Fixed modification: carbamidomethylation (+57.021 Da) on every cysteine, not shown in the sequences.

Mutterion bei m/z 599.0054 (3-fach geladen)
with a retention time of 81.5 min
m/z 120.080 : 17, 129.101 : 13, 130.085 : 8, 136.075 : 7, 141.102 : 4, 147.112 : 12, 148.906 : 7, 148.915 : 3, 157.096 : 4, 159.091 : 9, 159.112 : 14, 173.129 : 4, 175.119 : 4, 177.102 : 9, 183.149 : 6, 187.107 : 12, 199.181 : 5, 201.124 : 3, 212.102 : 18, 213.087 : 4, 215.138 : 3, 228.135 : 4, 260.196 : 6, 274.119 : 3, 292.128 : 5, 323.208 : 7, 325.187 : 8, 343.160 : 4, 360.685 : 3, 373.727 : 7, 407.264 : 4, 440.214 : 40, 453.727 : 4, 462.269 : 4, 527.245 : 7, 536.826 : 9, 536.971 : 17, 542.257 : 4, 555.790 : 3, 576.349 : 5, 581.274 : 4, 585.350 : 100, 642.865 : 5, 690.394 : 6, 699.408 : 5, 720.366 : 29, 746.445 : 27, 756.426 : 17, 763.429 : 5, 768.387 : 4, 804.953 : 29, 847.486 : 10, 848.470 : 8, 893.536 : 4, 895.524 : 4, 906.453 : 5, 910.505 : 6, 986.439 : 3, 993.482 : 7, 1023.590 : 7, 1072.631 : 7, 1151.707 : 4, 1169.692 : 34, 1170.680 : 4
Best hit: VSPNIDPPKTPLEFLK (0.99)
Chemical formula: C84H135N19O24
Calculated monoisotopic mass: 1793.9927 Da
Measured neutral mass: 1793.994 Da
Ion assignments:
m/z 120.080 : 17 [immonium F], 129.101 : 13 [y1-H2O], 130.085 : 8 [y1-NH3], 136.075 : 7 [?], 141.102 : 4 [?], 147.112 : 12 [y1], 148.906 : 7 [?], 148.915 : 3 [?], 157.096 : 4 [?], 159.091 : 9 [?], 159.112 : 14 [a2], 173.129 : 4 [?], 175.119 : 4 [?], 177.102 : 9 [?], 183.149 : 6 [?], 187.107 : 12 [b2], 199.181 : 5 [?], 201.124 : 3 [?], 212.102 : 18 [int(PN)], 213.087 : 4 [int(DP)], 215.138 : 3 [?], 228.135 : 4 [int(NI)], 260.196 : 6 [y2], 274.119 : 3 [?], 292.128 : 5 [?], 323.208 : 7 [int(PPK)], 325.187 : 8 [int(PNI)], 343.160 : 4 [int(NID)], 360.685 : 3 [?], 373.727 : 7 [y6^2], 407.264 : 4 [y3], 440.214 : 40 [int(PNID)], 453.727 : 4 [?], 462.269 : 4 [?], 527.245 : 7 [?], 536.826 : 9 [y9^2], 536.971 : 17 [y14^3], 542.257 : 4 [?], 555.790 : 3 [?], 576.349 : 5 [y10-H2O^2], 581.274 : 4 [?], 585.350 : 100 [y10^2], 642.865 : 5 [y11^2], 690.394 : 6 [y12-H2O^2], 699.408 : 5 [y12^2], 720.366 : 29 [?], 746.445 : 27 [y6], 756.426 : 17 [y13^2], 763.429 : 5 [?], 768.387 : 4 [?], 804.953 : 29 [y14^2], 847.486 : 10 [y7], 848.470 : 8 [y15^2], 893.536 : 4 [?], 895.524 : 4 [?], 906.453 : 5 [?], 910.505 : 6 [?], 986.439 : 3 [?], 993.482 : 7 [?], 1023.590 : 7 [?], 1072.631 : 7 [y9], 1151.707 : 4 [?], 1169.692 : 34 [y10], 1170.680 : 4 [?]

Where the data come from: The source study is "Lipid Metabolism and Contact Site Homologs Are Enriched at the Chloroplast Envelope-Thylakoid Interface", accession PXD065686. The analysed material came from Lathyrus oleraceus. Pea chloroplasts were lysed, and membranes were separated on discontinuous then continuous sucrose gradients. Fractions were TCA-precipitated, gel-loaded and digested in-gel with trypsin. Peptides were run by nano-LC-MS/MS on a CSH C18 column with an Orbitrap Eclipse and searched with Mascot. Digestion was done with trypsin. Spectra from Orbitrap Eclipse.